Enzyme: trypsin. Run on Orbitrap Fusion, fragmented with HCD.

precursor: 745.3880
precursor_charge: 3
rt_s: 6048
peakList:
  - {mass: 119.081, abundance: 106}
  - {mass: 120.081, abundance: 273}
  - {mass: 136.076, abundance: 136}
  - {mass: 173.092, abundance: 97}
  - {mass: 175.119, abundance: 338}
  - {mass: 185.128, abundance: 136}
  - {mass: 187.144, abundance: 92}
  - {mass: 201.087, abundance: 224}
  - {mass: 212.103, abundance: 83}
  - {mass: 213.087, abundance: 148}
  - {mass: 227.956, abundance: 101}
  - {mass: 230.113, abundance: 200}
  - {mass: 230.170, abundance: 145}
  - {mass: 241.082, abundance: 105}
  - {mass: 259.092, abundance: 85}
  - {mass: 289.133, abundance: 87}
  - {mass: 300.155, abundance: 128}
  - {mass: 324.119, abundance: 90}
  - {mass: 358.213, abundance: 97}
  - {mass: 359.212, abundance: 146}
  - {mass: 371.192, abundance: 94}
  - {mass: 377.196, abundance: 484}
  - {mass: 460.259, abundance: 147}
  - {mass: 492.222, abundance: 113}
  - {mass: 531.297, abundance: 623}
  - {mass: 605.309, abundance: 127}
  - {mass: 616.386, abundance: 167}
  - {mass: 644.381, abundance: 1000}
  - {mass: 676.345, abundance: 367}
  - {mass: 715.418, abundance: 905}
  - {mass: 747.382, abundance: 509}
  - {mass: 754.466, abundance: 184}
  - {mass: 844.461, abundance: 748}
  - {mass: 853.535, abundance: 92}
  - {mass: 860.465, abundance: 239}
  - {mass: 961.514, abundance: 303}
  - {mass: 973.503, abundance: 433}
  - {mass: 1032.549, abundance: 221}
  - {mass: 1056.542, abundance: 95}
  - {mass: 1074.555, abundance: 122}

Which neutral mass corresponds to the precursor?
2233.142 Da, which is the difference m/z − 1.00728 multiplied by 3.

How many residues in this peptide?
Peptide length = 19 residues.

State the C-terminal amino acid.
R = arginine.

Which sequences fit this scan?
(tmt)-ETALAEETQATLAALDAMR [0.99]

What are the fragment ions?
644.381: b4
715.418: b5
844.461: b6
531.297: b3
747.382: y7
377.196: y3
973.503: b7
676.345: y6
175.119: y1
961.514: y9
860.465: y8
201.087: AE internal
1032.549: y10
230.113: TQ internal
616.386: a4
460.259: b2
359.212: b1
230.170: tag ion
185.128: AL internal
300.155: ALD internal
605.309: y5
1074.555: b8
492.222: y4
241.082: EE-H2O internal
173.092: TA internal
1056.542: b8-H2O
371.192: AALD internal
289.133: y2-NH3
259.092: EE internal
212.103: TQ-H2O internal

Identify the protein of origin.
Protein outspread (osp, Q27421), residues 1243 to 1261.

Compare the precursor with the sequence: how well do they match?
Theoretical m/z 745.3894; mass error -1.8 ppm.

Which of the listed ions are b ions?
b1, b2, b3, b4, b5, b6, b7 and b8.